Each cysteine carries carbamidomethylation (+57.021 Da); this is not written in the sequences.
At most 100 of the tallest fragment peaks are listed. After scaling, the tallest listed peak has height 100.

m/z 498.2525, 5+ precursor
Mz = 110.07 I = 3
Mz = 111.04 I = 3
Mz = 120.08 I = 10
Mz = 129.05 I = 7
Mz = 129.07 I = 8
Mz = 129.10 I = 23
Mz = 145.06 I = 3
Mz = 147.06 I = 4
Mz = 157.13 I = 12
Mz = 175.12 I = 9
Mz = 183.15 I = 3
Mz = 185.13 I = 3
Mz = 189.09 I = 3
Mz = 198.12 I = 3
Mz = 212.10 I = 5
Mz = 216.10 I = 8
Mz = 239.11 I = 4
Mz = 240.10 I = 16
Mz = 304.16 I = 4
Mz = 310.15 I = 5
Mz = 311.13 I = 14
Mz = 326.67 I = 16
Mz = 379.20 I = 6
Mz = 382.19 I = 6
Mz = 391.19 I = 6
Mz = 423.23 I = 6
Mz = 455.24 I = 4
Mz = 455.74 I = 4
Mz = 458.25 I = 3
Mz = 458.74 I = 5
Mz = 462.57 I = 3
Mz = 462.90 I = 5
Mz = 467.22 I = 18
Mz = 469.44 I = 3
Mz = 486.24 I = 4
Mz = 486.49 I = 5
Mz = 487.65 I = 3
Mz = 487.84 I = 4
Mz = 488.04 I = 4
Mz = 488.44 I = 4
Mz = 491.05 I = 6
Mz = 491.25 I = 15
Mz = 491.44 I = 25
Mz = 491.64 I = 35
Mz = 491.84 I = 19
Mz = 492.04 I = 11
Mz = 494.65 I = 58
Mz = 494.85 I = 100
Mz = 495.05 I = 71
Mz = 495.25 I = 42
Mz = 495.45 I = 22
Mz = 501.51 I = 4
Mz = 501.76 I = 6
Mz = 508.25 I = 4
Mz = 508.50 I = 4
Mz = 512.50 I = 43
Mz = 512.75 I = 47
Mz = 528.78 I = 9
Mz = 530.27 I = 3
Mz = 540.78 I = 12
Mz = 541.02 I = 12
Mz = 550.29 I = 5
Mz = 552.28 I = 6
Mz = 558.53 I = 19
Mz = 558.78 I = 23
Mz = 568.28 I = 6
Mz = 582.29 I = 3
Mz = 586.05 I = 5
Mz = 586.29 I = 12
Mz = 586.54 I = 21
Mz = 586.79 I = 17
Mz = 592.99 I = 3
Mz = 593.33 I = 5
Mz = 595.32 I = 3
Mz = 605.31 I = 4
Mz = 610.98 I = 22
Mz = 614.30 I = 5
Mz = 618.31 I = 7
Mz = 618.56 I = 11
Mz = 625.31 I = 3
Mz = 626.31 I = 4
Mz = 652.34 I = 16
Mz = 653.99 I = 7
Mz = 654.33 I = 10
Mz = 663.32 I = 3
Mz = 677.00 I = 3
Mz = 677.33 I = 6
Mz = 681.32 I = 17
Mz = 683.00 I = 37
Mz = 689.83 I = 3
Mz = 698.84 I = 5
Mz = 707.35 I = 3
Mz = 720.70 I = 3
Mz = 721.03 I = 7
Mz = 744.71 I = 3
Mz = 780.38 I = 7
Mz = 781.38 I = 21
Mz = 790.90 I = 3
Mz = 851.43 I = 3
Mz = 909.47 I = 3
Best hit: QQAISEKDRGNGFFKEGKYER
Probability correct: 99%
Other contenders: none
PTMs: none; Precursor error: -1.7 ppm; Bonds covered: 14 of 20; Protein match: RNA polymerase II-associated protein 3 (RPAP3, Q9H6T3); Organism: Homo sapiens
Assigned peaks:
120.08 imm(F)
175.12 y1
239.11 b2-H2O
240.10 b2-NH3
304.16 y2
310.15 b3-H2O
311.13 b3-NH3
326.67 y5^2
382.19 y6-H2O^2
391.19 y6^2
423.23 b4-H2O
455.24 y7^2
455.74 y7^2 M+1
467.22 y3
494.65 precursor-H2O^5
494.85 precursor-NH3^5
495.05 precursor-NH3^5 M+1
495.25 precursor-NH3^5 M+2
495.45 precursor-NH3^5 M+3
528.78 b9^2
552.28 int(FFKE)
568.28 y14^3
595.32 y4
605.31 b11-H2O^2
610.98 y15^3
614.30 b11^2
652.34 y5
653.99 y16^3
654.33 y16^3 M+1
683.00 y17^3
707.35 b13-H2O^2
720.70 y18^3
721.03 y18^3 M+1
781.38 y6
909.47 y7

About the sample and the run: Sample from Homo sapiens. The proteins were cleaved with trypsin. The fragmentation method was HCD.